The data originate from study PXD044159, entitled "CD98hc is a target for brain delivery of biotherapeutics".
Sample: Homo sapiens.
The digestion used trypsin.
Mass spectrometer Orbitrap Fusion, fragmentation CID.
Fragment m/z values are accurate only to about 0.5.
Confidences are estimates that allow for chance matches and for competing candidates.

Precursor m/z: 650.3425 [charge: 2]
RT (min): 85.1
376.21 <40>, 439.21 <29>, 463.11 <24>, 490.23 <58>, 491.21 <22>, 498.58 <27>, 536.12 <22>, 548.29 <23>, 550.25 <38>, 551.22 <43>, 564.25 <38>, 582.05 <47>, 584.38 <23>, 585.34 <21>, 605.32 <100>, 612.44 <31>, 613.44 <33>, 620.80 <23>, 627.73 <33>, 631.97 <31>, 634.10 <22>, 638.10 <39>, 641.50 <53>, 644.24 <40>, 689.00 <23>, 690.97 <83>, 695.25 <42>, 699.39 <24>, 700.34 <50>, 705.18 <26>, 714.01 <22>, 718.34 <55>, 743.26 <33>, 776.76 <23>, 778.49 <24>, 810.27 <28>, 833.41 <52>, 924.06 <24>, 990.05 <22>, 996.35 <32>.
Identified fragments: y1 (376.21) | y2 (490.23) | y2 isotope (491.21) | y6++ (498.58) | y7++ (548.29) | b5 (582.05) | y3 (605.32) | prec-H2O++ (641.50) | b6 (695.25) | y4 (718.34) | b7 (810.27) | y5 (833.41) | y6 (996.35)
Peptide candidates:
- FGVYDIDNK(tmt) (99%)
Modified residues: a TMT 6/10/11-plex tag on K9
Formula: C57[13C]4H91N12[15N]O18
Theoretical neutral mass: 1298.6710 Da
Error: -0.4 ppm
Share of listed intensity explained: 41%
Protein: Copine-3 (CPNE3, O75131)
Protein positions: 77-85
Organism: Homo sapiens
Neutral mass: 1298.670 Da
Order taken from the database: F1-G2